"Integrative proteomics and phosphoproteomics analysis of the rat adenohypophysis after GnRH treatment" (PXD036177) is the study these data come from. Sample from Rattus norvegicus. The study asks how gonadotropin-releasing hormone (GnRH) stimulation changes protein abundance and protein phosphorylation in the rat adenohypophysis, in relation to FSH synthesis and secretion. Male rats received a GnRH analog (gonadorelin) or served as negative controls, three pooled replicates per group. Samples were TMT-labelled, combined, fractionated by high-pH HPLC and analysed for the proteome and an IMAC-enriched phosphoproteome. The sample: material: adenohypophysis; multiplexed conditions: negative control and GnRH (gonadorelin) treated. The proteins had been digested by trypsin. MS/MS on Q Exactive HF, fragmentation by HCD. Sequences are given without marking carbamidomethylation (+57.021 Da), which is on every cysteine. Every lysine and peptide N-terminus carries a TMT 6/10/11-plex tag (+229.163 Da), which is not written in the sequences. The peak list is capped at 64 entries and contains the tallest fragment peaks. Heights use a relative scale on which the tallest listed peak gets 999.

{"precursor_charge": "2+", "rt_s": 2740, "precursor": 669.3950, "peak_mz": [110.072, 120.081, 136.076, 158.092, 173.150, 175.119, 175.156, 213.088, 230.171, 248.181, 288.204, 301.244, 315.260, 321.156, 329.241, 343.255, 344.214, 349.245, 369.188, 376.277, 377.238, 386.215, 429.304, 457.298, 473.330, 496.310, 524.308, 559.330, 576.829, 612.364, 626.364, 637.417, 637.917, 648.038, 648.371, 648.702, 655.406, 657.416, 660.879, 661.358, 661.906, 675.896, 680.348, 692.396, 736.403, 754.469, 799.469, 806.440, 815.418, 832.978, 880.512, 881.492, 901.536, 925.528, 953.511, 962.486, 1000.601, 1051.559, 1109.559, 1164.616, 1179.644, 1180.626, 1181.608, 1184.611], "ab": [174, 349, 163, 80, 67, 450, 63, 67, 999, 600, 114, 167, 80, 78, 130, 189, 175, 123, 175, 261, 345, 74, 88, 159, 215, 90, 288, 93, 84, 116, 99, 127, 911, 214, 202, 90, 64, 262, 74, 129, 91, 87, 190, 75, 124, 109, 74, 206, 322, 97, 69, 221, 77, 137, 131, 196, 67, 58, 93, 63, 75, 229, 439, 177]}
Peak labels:
| m/z | ion |
|---|---|
| 175.119 | y1 |
| 881.492 | y7 |
| 344.214 | b1 |
| 457.298 | b2 |
| 754.469 | b5 |
| 901.536 | b6 |
| 1000.601 | b7 |
| 158.092 | y1-NH3 |
| 321.156 | y2-NH3 |
| 429.304 | a2 |
| 660.879 | prec-NH3++ |
| 120.081 | imm. F |
| 136.076 | imm. Y |
| 230.171 | whole tag |
Peptide call: NLPTVFVYR, confident, 99%
PTMs: only the fixed ones; Theoretical neutral mass: 1336.7706 Da; Precursor error: +3.6 ppm; Matched intensity: 27%; Backbone bonds with an ion: 6 of 8; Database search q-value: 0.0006; Source protein: Phosducin-like protein 3 (Pdcl3, Q4KLJ8); Position in protein: 163-171; Protein's organism: Rattus norvegicus; Precursor neutral mass: 1336.775 Da; Residues the ladder does not order: P3-V5
Another precursor seems to contribute: FFPANFPNR (2+, m/z 669.86): y3 386.215, b2 524.308, b4 692.396, b5 806.440, y7 815.418, b6 953.511, y8 962.486